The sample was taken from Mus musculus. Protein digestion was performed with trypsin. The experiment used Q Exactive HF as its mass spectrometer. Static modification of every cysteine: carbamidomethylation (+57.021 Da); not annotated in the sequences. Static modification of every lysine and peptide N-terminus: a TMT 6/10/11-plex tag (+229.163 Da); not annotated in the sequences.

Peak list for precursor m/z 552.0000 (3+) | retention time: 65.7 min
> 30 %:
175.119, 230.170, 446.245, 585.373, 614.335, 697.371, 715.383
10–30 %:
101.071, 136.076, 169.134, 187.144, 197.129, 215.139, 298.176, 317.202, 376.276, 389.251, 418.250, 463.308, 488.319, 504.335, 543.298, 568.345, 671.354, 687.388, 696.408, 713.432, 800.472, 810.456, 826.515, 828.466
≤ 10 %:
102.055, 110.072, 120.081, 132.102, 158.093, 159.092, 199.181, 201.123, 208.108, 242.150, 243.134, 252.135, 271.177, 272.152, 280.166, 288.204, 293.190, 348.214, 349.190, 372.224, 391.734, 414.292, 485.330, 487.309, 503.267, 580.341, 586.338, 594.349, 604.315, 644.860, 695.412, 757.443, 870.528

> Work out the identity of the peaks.
101.071 Q immonium, 102.055 E immonium, 158.093 y1-NH3, 169.134 int. PV-CO, 175.119 y1, 187.144 int. TL-CO, 197.129 int. PV, 201.123 int. VT, 215.139 int. TL, 230.170 whole tag, 242.150 int. LQ, 271.177 y2-NH3, 280.166 int. PVT-H2O, 288.204 y2, 293.190 y5(2+), 298.176 int. PVT, 317.202 b1, 348.214 y6-H2O(2+), 372.224 y3-NH3, 389.251 y3, 418.250 a2, 446.245 b2, 488.319 y4, 543.298 b3, 568.345 y5-NH3, 585.373 y5, 586.338 a4, 614.335 b4, 687.388 a5, 696.408 y6-NH3, 697.371 b5-H2O, 713.432 y6, 715.383 b5, 800.472 a6, 810.456 b6-H2O, 826.515 y7, 828.466 b6

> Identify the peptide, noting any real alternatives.
SEPATLLQPVTIR
How sure: high
Lower-ranked matches: nothing close

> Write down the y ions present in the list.
y1, y2, y3, y4, y5, y6 and y7.

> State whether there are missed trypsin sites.
There are none.